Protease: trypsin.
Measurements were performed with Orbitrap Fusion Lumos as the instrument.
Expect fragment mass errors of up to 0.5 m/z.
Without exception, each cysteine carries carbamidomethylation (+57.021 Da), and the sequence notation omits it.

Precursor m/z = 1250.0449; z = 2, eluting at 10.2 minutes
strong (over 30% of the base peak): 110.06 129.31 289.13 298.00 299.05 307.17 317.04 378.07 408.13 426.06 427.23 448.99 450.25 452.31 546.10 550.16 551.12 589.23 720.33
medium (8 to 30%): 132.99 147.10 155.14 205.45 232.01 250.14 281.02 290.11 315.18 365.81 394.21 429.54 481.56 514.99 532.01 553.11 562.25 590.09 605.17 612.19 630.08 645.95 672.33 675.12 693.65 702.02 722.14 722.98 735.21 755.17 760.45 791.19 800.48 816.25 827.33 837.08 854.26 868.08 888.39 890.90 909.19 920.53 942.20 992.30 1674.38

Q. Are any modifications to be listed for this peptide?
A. Negative.

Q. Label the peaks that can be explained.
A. 147.10 [y1 +K], 307.17 [y2 +C], 378.07 [y3 +A], 448.99 [y4 +A], 550.16 [y5 +T], 720.33 [y7 +GI], 298.00 [b2 +HC], 426.06 [b3 +Q], 589.23 [b4 +Y], 289.13 [y2-H2O], 816.25 [y8-NH3], 281.02 [b2-NH3], 408.13 [b3-H2O], 551.12 [y5 M+1], 590.09 [b4 M+1]

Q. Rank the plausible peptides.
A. HCQYTWDTQMNSNLGITAACK - secure

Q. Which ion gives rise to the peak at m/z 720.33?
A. At m/z 720.33: y7, corresponding to the last 7 residues (GITAACK), charge 1+.